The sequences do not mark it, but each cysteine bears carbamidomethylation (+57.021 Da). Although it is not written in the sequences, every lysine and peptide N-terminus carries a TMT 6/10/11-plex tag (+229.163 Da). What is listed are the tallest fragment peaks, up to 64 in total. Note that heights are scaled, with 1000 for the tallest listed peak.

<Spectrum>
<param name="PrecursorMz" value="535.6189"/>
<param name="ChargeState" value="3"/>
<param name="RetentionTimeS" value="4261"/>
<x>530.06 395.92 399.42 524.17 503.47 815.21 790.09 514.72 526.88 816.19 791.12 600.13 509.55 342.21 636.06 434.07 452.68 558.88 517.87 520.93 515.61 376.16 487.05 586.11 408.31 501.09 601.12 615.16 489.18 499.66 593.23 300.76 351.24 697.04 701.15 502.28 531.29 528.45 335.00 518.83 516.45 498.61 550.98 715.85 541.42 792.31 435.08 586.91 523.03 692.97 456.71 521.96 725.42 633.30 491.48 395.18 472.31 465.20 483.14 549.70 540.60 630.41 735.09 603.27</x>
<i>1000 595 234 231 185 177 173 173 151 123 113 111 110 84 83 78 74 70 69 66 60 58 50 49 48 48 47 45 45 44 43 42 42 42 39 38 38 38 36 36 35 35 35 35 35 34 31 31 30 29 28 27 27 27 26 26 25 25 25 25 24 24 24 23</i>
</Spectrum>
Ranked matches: {"GSIITNPCVVCR": "almost certain, 99%"}
Formula: C64[13C]4H118N19[15N]O20S2 | Precursor error: -1.8 ppm | Share of listed intensity explained: 31% | Bond coverage: 6 of 11 | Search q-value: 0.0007 | Protein: DnaJ homolog subfamily A member 3, mitochondrial (Dnaja3, Q99M87) | Organism: Mus musculus | Measured neutral mass: 1603.835 Da
Peak identities: 335.00 is y2 | 395.92 is y6(2+) | 434.07 is y3 | 435.08 is y3 iso1 | 487.05 is b3 | 503.47 is y8(2+) | 600.13 is b4 | 601.12 is b4 iso1 | 636.06 is b10(2+) | 701.15 is b5 | 790.09 is y6 | 791.12 is y6 iso1 | 815.21 is b6

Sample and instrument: Sample organism: Mus musculus. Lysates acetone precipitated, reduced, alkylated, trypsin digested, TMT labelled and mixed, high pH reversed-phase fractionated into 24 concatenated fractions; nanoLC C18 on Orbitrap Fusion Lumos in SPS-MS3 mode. Enzymatic digestion was performed using trypsin. The technique used to fragment the peptides was CID. Fragments were measured at unit resolution, so match them within 0.5 m/z.